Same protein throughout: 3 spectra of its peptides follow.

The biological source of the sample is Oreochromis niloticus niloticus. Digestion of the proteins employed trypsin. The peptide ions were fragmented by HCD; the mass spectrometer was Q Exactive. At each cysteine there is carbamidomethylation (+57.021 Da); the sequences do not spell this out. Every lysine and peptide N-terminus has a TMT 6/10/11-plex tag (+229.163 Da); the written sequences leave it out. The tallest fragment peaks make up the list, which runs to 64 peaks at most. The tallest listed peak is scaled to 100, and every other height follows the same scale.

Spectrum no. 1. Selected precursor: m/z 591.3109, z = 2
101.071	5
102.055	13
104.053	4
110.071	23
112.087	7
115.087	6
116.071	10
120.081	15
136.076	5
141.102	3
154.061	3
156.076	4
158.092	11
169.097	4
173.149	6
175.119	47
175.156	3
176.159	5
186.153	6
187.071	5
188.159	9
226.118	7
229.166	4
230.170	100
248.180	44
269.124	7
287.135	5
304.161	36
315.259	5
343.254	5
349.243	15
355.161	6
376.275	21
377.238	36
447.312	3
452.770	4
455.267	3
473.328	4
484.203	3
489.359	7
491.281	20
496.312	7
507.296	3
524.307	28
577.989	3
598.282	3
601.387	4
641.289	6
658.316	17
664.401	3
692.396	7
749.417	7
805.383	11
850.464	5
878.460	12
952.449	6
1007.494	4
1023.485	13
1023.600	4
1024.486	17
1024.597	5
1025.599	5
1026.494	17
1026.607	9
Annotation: immonium E = 102.06; immonium R-NH3 = 112.09; immonium F = 120.08; y1-NH3 = 158.09; y1 = 175.12; int(PAG) = 226.12; whole tag = 230.17; y2-NH3 = 287.14; y2 = 304.16; a1 = 349.24; int(PAGE) = 355.16; b1 = 377.24; int(PAGEE) = 484.20; a2 = 496.31; b2 = 524.31; y6-NH3 = 641.29; y6 = 658.32; a4 = 664.40; b4 = 692.40; b5 = 749.42; y7 = 805.38; a6 = 850.46; b6 = 878.46; b7 = 1007.49
Peptide: FFPAGEER (0.99)

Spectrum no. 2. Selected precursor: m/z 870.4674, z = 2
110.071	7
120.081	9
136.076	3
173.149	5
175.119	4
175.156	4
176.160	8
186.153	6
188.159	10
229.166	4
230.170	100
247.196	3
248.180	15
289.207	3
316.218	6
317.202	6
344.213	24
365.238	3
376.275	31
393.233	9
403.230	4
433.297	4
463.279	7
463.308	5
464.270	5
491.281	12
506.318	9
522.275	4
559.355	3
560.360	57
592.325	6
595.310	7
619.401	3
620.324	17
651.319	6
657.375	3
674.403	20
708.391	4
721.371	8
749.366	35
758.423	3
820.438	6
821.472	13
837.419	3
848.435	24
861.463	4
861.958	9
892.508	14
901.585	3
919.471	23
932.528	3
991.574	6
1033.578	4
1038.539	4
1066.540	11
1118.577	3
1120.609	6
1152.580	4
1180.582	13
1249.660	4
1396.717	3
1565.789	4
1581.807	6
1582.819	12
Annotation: immonium F = 120.08; whole tag = 230.17; a1 = 316.22; b1 = 344.21; y1 = 376.28; y2 = 463.31; b2 = 491.28; y3 = 560.36; a3 = 592.33; b3 = 620.32; y4-NH3 = 657.38; y4 = 674.40; a4 = 721.37; b4 = 749.37; a5 = 820.44; y5 = 821.47; b5 = 848.44; precursor-H2O++ = 861.46; precursor-NH3++ = 861.96; y6 = 892.51; b6 = 919.47; y7 = 991.57; a7 = 1038.54; b7 = 1066.54; y8 = 1120.61; a8 = 1152.58; b8 = 1180.58; y9 = 1249.66; y10 = 1396.72
Peptide: NFEEVAFNPSK (0.99)

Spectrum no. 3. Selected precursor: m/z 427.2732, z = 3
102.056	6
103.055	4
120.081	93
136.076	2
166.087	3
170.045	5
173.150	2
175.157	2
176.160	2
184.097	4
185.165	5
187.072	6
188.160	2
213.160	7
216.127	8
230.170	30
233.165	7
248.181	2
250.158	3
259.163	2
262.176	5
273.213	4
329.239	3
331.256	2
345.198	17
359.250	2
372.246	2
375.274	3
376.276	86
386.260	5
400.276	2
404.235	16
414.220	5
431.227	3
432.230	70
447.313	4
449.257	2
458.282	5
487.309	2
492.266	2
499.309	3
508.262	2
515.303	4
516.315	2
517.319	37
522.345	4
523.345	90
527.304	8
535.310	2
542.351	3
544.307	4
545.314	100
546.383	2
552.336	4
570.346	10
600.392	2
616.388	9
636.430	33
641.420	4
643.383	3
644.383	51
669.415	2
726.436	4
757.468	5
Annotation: immonium F = 120.08; int(IV-CO) = 185.17; int(IV) = 213.16; whole tag = 230.17; y2++ = 262.18; b1 = 345.20; y1-NH3 = 359.25; y1 = 376.28; a2 = 404.24; b2-H2O = 414.22; b2 = 432.23; a3 = 517.32; y2 = 523.35; b3-H2O = 527.30; b3 = 545.31; a4 = 616.39; y3 = 636.43; b4 = 644.38; b5 = 757.47
Peptide: DSIVLFK (0.98)

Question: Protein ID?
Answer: Protein disulfide-isomerase (P4HB, I3J5M6).

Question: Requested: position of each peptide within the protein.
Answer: DSIVLFK (199-205), NFEEVAFNPSK (374-384), FFPAGEER (443-450).

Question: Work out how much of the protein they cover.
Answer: Out of 689 residues, 26; that is 4%.